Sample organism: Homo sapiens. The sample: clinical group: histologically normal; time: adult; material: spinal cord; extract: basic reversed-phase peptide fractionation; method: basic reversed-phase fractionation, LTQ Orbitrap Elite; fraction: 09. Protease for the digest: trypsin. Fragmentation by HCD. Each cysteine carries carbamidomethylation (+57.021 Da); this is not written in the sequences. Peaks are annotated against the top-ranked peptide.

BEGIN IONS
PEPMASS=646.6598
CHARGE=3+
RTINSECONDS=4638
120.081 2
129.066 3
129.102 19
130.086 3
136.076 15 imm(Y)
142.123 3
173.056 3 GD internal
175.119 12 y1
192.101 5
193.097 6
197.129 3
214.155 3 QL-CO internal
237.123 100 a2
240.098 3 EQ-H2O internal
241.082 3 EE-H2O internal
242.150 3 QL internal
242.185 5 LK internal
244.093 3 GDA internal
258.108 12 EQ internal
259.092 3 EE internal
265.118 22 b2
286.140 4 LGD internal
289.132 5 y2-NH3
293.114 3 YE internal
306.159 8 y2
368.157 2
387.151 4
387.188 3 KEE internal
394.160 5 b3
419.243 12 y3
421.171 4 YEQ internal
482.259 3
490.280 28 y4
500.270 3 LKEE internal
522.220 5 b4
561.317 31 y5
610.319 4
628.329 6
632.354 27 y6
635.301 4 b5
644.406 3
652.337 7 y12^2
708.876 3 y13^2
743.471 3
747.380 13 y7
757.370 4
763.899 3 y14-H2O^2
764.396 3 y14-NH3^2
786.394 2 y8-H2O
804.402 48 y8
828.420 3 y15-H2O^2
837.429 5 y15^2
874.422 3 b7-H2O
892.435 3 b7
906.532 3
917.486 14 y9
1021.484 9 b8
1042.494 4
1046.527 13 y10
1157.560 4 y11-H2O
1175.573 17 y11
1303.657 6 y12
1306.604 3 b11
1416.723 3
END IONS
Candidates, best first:
1. TYEQLKEELGDAAAIMR (prob. 0.99)
Mods: none | Formula: C83H136N22O29S | Theoretical neutral mass: 1936.9564 Da | Error: +0.6 ppm | Bonds covered: 15 of 16 | Protein: Advillin (AVIL, O75366) | Protein positions: 721-737 | Stretches of unproven order: T1-Y2